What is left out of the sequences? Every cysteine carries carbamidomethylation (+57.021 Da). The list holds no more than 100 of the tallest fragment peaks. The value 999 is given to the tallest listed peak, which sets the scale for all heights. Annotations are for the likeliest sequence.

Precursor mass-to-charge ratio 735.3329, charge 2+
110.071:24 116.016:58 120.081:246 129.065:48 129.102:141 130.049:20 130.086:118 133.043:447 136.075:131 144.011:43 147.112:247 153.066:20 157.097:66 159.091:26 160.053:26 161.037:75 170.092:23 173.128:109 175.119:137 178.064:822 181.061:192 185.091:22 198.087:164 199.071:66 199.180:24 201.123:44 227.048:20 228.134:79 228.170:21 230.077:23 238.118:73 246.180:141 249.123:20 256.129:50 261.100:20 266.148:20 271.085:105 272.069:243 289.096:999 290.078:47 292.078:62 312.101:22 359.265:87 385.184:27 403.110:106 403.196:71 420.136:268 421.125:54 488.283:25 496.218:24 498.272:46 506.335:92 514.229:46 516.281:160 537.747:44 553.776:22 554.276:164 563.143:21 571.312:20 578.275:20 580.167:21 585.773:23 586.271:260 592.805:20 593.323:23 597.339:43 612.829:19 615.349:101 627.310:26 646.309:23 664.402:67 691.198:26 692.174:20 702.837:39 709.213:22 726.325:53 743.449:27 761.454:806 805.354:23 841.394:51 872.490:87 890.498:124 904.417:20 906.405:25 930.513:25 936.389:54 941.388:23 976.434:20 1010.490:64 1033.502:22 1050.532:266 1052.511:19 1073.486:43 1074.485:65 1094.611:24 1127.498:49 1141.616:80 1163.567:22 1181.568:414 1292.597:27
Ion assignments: 147.112 = y1 | 246.180 = y2 | 359.265 = y3 | 506.335 = y4 | 664.402 = y6 | 761.454 = y7 | 890.498 = y8 | 1050.532 = y9 | 1181.568 = y10 | 289.096 = b2 | 420.136 = b3 | 580.167 = b4 | 709.213 = b5 | 129.102 = y1-H2O | 130.086 = y1-NH3 | 228.170 = y2-H2O | 743.449 = y7-H2O | 872.490 = y8-H2O | 1033.502 = y9-NH3 | 1163.567 = y10-H2O | 1292.597 = y11-NH3 | 646.309 = y11-H2O 2+ | 271.085 = b2-H2O | 272.069 = b2-NH3 | 403.110 = b3-NH3 | 563.143 = b4-NH3 | 691.198 = b5-H2O | 133.043 = a1 | 261.100 = a2 | 726.325 = parent-H2O 2+ | 238.118 = internal-PGT-H2O | 249.123 = internal-TF | 256.129 = internal-PGT | 290.078 = internal-CE | 292.078 = internal-MC | 403.196 = internal-PGTF | 516.281 = internal-PGTFL | 615.349 = internal-PGTFLV | 120.081 = immonium F
Interpretation: CQMCEPGTFLVK
Confidence in the match: 99%
PTMs: only the fixed ones
Calculated mass: 1468.6513 Da
Precursor error: -0.0 ppm
Matched intensity: 60%
Bond coverage: 9 of 11
Organism: Homo sapiens
Stretches of unproven order: C1-Q2, G7-T8

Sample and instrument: Sample source (organism): Homo sapiens. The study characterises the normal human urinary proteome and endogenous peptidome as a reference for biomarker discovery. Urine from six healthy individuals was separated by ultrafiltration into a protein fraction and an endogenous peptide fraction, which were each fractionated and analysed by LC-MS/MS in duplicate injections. Experimental condition: material: urine; clinical group: healthy; extract: protein fraction (ultrafiltration retentate, digested); fraction: fraction 3-5; method: LC-MS/MS, Q Exactive. Fragmentation was carried out by HCD.